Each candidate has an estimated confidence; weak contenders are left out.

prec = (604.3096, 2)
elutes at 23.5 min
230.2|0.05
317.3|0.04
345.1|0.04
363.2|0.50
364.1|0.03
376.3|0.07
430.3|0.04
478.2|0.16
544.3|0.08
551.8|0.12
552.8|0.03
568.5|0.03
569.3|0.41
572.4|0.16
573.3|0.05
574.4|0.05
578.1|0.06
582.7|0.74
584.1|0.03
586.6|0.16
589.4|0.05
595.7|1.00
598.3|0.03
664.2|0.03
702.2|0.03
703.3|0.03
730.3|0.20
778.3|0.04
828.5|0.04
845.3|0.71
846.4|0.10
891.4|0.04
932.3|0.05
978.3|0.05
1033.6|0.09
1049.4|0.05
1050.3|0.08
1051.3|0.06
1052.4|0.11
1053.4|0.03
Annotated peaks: 595.7 -> p-H2O²⁺, 845.3 -> b6, 363.2 -> y3, 730.3 -> b5, 478.2 -> y4, 846.4 -> b6 M+1, 1033.6 -> b8, 544.3 -> b3, 589.4 -> y5-H2O, 932.3 -> b7, 891.4 -> y8, 430.3 -> b2, 345.1 -> y3-H2O, 317.3 -> b1, 778.3 -> y7, 664.2 -> y6, 364.1 -> y3 M+1
Proposed sequence: [+229.1629]-SLNGEDSTR
Reliability: confident
Modifications: a TMT 6/10/11-plex tag on the N-terminus
Molecular formula: C45[13C]4H83N14[15N]O20
Error: +0.3 ppm
Organism: Mus musculus
Precursor neutral mass: 1206.605 Da
Stretches of unproven order: G4-E5

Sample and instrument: The material is from Mus musculus. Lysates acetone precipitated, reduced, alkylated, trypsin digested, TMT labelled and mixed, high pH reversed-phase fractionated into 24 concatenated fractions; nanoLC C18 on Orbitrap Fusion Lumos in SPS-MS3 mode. Digested with trypsin. For these spectra the fragmentation method was CID. Fragment tolerance: 0.5 m/z.